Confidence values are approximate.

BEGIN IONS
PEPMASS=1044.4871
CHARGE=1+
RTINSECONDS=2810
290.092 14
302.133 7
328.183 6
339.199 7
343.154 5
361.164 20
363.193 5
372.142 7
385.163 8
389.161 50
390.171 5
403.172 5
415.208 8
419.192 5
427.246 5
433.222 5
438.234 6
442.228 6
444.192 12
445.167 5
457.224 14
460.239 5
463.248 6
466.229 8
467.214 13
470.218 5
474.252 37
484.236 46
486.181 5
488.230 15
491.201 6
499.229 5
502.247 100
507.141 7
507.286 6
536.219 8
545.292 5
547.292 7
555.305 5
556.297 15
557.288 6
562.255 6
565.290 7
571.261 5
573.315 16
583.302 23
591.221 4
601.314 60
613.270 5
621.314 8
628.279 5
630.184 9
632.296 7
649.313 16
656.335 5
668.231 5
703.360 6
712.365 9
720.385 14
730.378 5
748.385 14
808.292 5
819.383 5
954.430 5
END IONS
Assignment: SSDVLVFDY
Confidence: confident, 99%
Modified residues: none; Chemical formula: C48H69N9O17; Intensity explained: 58%; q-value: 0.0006; Precursor neutral mass: 1043.480 Da
Peak assignments:
y3 444.192
y5 656.335
b3 290.092
b4 389.161
b5 502.247
b6 601.314
b7 748.385
b5-H2O 484.236
b6-H2O 583.302
b7-H2O 730.378
a4 361.164
a5 474.252
a6 573.315
a7 720.385
internal-SDV 302.133
internal-DVL 328.183
internal-DVLV 427.246
b4 M+1 390.171

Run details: Taxonomy: Homo sapiens. Experimental condition: material: pleural effusion cells; clinical group: epithelioid malignant pleural mesothelioma; extract: HLA class I peptides (W6/32 immunoprecipitation). No protease was used to prepare these peptides. Analysis was carried out on Bruker Daltonics timsTOF series.